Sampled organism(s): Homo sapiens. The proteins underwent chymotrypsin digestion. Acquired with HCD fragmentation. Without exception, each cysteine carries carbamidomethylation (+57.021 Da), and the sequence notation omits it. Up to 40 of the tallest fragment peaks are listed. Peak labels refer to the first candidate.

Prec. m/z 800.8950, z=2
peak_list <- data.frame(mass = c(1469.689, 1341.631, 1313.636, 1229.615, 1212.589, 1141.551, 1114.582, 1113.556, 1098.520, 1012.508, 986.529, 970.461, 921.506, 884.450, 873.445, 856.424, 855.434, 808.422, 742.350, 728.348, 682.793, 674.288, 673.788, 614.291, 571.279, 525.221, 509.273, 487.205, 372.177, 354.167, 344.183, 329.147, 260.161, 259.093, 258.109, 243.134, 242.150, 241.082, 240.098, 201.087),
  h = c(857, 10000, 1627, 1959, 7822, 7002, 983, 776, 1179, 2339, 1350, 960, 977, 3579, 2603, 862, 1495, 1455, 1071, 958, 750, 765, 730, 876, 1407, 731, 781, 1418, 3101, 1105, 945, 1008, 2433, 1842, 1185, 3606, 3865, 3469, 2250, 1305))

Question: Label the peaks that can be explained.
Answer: 260.16 = y2 +QL, 873.45 = y7, 986.53 = y8 +L, 1114.58 = y9 +Q, 1229.62 = y10 +D, 259.09 = b2 +[+42.0106]-SE, 372.18 = b3 +L, 487.21 = b4 +D, 728.35 = b6 +QL, 884.45 = b7 +R, 1012.51 = b8 +Q, 1141.55 = b9 +E, 571.28 = b9²⁺, 1212.59 = b10 +A, 1341.63 = b11 +E, 1469.69 = b12 +Q, 242.15 = y2-H2O, 243.13 = y2-NH3, 855.43 = y7-H2O, 856.42 = y7-NH3, 241.08 = b2-H2O, 354.17 = b3-H2O, 344.18 = a3, 1113.56 = a9, 1313.64 = a11, 201.09 = internal EA, 240.10 = internal QE-H2O, 258.11 = internal QE, 329.15 = internal QEA

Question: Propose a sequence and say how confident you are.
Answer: [+42.0106]-SELDQLRQEAEQL (0.99)

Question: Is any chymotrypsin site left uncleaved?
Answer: 2 missed, following L3 and L6.

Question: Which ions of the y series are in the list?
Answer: y2, y7, y8, y9 and y10.

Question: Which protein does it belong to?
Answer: Guanine nucleotide-binding protein G(I)/G(S)/G(T) subunit beta-1 (GNB1, P62873), residues 2 to 14.

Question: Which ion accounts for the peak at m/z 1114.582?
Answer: Ion: y9. m/z: 1114.582. Corresponds to the last 9 residues (QLRQEAEQL), charge 1+.